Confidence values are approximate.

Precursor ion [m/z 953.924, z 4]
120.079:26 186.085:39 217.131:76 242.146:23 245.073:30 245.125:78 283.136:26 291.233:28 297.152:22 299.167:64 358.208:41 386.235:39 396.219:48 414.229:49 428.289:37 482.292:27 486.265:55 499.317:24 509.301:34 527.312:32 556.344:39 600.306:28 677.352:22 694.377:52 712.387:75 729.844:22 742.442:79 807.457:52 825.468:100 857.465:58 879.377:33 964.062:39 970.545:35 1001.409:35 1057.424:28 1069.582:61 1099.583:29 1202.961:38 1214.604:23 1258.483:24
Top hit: LGGSVLGQIPFLQNC(+57.02)EDEDS(+79.97)DEDDELDSVQHK(+8.01)K(+8.01)
Estimated probability: 99%
PTMs: carbamidomethylation on C15, phosphorylation on S20, a heavy SILAC label on K32 and a heavy SILAC label on K33
Formula: C143[13C]12H243N38[15N]4O65PS
Intensity explained: 90%
Backbone bonds with an ion: 14 of 32
Protein's organism: Homo sapiens
Precursor neutral mass: 3811.667 Da
Stretches of unproven order: L1-V5, G7-Q8, P10-F11, L12-D21, E22-D23, S28-V29
Identified fragments: imm(F) (120.079), int GQ (186.085), int PF-CO (217.131), int QI (242.146), int ED (245.073), int PF (245.125), y2 (291.233), b4-H2O (297.152), int LGQ (299.167), int IPF (358.208), a5 (386.235), b5-H2O (396.219), b5 (414.229), y3 (428.289), int QIPF (486.265), a6 (499.317), b6-H2O (509.301), b6 (527.312), y4 (556.344), int PFLQN (600.306), b8-H2O (694.377), b8 (712.387), y12++ (729.844), y6 (742.442), b9-H2O (807.457), b9 (825.468), y7 (857.465), y15-H3PO4++ (879.377), y8 (970.545), y17-H3PO4++ (1001.409), b11 (1069.582), y9 (1099.583), y20-H3PO4++ (1202.961), y10 (1214.604)

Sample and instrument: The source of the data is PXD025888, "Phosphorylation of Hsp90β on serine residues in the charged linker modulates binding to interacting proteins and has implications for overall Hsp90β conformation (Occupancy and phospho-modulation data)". Organism: Homo sapiens. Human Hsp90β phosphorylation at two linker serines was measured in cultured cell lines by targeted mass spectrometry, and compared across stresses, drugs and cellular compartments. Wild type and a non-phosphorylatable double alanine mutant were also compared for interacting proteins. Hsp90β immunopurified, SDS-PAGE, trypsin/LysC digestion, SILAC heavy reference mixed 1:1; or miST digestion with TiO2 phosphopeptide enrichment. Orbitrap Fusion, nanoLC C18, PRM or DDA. Recorded on Orbitrap Fusion.